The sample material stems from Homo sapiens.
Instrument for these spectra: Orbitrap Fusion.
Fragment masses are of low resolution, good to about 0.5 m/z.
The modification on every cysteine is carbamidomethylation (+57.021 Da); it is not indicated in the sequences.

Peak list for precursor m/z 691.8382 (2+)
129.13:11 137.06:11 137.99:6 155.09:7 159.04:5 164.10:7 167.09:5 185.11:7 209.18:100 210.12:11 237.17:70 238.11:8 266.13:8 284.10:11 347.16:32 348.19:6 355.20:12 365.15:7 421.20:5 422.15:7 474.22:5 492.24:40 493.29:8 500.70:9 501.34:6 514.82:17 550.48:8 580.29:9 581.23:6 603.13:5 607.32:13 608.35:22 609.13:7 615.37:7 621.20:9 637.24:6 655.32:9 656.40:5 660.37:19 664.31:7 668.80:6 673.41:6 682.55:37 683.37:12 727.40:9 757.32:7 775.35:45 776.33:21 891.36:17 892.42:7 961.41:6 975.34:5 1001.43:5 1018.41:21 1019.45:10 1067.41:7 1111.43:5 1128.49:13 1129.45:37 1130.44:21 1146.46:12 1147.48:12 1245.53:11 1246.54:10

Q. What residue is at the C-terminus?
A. That is lysine (K).

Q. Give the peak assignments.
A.
155.09 y1
284.10 y2
355.20 y3
492.24 y4
607.32 y5
775.35 y7
961.41 y8
1018.41 y9
1146.46 y10
1245.53 y11
237.17 b2
365.15 b3
422.15 b4
608.35 b5
891.36 b8
514.82 b9^2
137.06 y1-H2O
266.13 y2-H2O
474.22 y4-H2O
660.37 y6-H2O
757.32 y7-H2O
1001.43 y9-NH3
500.70 y9-H2O^2
1128.49 y10-H2O
1129.45 y10-NH3
347.16 b3-H2O
209.18 a2
580.29 a5
682.55 prec-H2O^2
159.04 Imm-W
493.29 y4 13C
892.42 b8 13C
1019.45 y9 13C
1130.44 y10-NH3 13C
1246.54 y11 13C

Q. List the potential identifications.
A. HVQGWPADHAEK[Label:13C(6)15N(2)]
Probability: 99%

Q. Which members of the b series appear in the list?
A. b2, b3, b4, b5, b8 and b9.

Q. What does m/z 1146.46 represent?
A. The ion at m/z 1146.46 is y10, corresponding to the last 10 residues (QGWPADHAEK), charge 1+.

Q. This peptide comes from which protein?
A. WW domain-containing adapter protein with coiled-coil (WAC, Q9BTA9), residues 570 to 581.